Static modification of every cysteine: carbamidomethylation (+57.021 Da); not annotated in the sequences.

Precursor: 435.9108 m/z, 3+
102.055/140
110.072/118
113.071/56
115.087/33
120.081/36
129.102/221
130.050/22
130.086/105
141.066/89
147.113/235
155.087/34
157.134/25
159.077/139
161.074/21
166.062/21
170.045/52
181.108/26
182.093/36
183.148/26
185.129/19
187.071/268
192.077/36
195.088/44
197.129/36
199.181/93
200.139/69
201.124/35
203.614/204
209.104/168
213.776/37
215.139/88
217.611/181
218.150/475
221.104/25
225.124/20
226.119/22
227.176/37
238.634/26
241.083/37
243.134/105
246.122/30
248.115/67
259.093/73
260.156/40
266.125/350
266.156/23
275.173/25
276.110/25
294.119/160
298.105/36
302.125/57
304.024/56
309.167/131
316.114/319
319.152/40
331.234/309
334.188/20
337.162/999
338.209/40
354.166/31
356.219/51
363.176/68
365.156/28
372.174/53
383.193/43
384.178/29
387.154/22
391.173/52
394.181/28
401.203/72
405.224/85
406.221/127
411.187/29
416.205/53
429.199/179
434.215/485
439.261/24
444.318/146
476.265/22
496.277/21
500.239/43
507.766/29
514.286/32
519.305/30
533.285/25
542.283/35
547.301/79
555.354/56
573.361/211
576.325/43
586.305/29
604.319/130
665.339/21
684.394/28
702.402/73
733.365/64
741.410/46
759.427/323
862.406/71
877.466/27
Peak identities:
y1 147.113
y2 218.150
y3 331.234
y4 444.318
y5 573.361
y6 702.402
y7 759.427
b2 209.104
b3 266.125
b4 337.162
b5 434.215
b5²⁺ 217.611
b6 547.301
b7 604.319
b8 733.365
b9 862.406
y1-H2O 129.102
y1-NH3 130.086
y2-H2O 200.139
y2-NH3 201.124
y5-H2O 555.354
y6-H2O 684.394
y7-H2O 741.410
b3-H2O 248.115
b4-H2O 319.152
b5-H2O 416.205
b7-H2O 586.305
a2 181.108
a4 309.167
a5 406.221
a6 519.305
a7 576.325
int. IA-CO 157.134
int. GE-CO 159.077
int. IA 185.129
int. GE 187.071
int. HG 195.088
int. II-CO 199.181
int. EI-CO 215.139
int. EI-H2O 225.124
int. GAP 226.119
int. II 227.176
int. EE-H2O 241.083
int. EI 243.134
int. EE 259.093
int. GEE-H2O 298.105
int. GEE 316.114
int. EII-H2O 338.209
int. EEI-H2O 354.166
int. EII 356.219
int. HGAP 363.176
int. EEI 372.174
int. LGEE 429.199
immonium E 102.055
immonium H 110.072
Peptide: AHGAPLGEEIIAK - 0.99
PTMs: none; Calculated monoisotopic mass: 1304.7089 Da; Cleavages seen: 11 of 12; From protein: Transketolase (tktA, A0AAI8MN88); Measured neutral mass: 1304.711 Da; Residues whose order the peaks leave open: A1-H2

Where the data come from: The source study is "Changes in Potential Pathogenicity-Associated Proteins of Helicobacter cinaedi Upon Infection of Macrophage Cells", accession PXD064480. Sample organism: Helicobacter cinaedi CCUG 18818 = ATCC BAA-847. Sample details: strain: ATCC BAA-847. Digestion protease: trypsin. Measurements were performed with Q Exactive HF as the instrument.